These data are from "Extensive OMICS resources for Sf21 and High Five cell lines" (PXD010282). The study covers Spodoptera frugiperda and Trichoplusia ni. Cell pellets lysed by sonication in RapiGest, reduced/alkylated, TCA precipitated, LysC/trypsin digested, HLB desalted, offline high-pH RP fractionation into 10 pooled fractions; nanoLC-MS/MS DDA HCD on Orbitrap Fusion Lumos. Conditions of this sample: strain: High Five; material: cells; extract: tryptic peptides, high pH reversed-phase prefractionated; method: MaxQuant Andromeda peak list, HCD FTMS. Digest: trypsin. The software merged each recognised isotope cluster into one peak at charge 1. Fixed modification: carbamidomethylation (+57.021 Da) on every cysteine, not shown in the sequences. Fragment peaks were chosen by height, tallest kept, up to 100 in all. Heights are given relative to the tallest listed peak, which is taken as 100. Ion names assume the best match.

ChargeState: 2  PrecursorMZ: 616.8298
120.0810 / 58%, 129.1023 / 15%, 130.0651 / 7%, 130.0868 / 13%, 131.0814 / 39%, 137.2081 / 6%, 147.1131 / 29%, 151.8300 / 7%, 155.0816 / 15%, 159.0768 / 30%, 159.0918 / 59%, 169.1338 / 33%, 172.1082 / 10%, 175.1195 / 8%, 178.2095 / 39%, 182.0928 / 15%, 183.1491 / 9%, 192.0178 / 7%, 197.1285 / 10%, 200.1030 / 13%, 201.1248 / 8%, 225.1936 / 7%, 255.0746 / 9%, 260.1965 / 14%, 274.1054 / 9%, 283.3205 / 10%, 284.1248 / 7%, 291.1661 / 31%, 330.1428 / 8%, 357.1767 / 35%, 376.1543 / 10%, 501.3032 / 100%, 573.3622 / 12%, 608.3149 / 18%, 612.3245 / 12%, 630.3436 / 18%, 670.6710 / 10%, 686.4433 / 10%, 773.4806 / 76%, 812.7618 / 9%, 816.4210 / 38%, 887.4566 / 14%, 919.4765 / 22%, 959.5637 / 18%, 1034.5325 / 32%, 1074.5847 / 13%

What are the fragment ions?
129.1023  y1-H2O
130.0868  y1-NH3
131.0814  a2
147.1131  y1
159.0768  b2
159.0918  immonium W
260.1965  y2
274.1054  b3
573.3622  y5
608.3149  precursor-NH3^2+
686.4433  y6
773.4806  y7
959.5637  y8
1074.5847  y9

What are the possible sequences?
SADWSIEALLK
ID confidence: 99%
Close rivals: nothing close

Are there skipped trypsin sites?
There are none.

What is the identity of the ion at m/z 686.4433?
m/z: 686.4433 | Ion: y6 | Description: the last 6 residues (IEALLK), charge 1+